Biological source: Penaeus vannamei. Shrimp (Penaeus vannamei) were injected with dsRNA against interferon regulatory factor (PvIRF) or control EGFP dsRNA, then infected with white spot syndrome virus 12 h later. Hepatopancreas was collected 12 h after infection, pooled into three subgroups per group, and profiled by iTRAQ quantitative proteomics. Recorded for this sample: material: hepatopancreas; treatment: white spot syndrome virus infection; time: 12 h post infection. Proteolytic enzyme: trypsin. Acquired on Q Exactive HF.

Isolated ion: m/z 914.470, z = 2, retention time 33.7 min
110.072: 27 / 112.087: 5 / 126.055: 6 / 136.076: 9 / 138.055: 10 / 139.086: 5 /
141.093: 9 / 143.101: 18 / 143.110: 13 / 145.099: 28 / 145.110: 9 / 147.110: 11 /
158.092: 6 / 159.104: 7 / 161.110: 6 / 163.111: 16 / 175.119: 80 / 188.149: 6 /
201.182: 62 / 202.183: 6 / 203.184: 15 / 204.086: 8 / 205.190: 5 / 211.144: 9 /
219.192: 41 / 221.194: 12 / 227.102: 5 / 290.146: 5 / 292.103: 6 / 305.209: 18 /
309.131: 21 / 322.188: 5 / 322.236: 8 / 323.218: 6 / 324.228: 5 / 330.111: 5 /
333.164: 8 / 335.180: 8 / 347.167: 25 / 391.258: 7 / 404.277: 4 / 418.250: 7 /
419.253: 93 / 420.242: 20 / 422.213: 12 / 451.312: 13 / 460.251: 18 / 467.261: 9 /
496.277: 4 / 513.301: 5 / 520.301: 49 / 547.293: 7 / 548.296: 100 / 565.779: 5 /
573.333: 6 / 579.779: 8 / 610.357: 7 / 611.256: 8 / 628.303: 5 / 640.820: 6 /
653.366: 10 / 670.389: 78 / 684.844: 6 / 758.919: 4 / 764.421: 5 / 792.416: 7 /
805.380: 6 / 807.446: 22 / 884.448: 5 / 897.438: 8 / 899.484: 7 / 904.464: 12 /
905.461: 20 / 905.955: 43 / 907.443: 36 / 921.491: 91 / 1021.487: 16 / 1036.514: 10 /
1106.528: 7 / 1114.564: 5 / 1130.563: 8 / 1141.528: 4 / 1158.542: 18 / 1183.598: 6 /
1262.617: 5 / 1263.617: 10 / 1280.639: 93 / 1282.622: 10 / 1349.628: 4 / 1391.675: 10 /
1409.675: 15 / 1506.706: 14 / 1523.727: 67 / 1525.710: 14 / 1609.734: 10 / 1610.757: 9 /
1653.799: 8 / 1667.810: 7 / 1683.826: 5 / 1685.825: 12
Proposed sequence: (+304.21)-NEPFDNHPLLGDR (99%)
Calculated mass: 1826.9218 Da
Intensity explained: 60%
Backbone bonds with an ion: 12 of 12
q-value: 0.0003
Protein: Putative phosphatidylinositol transfer protein beta isoform isoform X1 (C7M84_004372, A0A3R7P6R2)
Protein positions: 202-214
Species: Penaeus vannamei
Order not fixed by the main ion series: none
Peaks accounted for: b2 at 548.30, b1 at 419.25, y11 at 1280.64, y8 at 921.49, y1 at 175.12, y6 at 670.39, a2 at 520.30, precursor-NH3^2+ at 905.96, b5 at 907.44, immonium H at 110.07, y3 at 347.17, y7 at 807.45, precursor-H2O^2+ at 905.46, b7 at 1158.54, y4 at 460.25, b6 at 1021.49, y12 at 1409.68, y8-NH3 at 904.46, y9 at 1036.51, y12-H2O at 1391.68, y6-NH3 at 653.37, y11-NH3 at 1263.62, int(PL) at 211.14, b12 at 1653.80, b7^2+ at 579.78, int(PFDNH) at 611.26, a1 at 391.26, b4 at 792.42, y1-NH3 at 158.09, b9^2+ at 684.84, y10 at 1183.60, y5 at 573.33, y11^2+ at 640.82, y2 at 290.15, b8^2+ at 628.30, y11-H2O at 1262.62, int(EP) at 227.10, immonium R-NH3 at 112.09, a4 at 764.42, int(PLL) at 324.23, b7-NH3 at 1141.53, int(PLLGD) at 496.28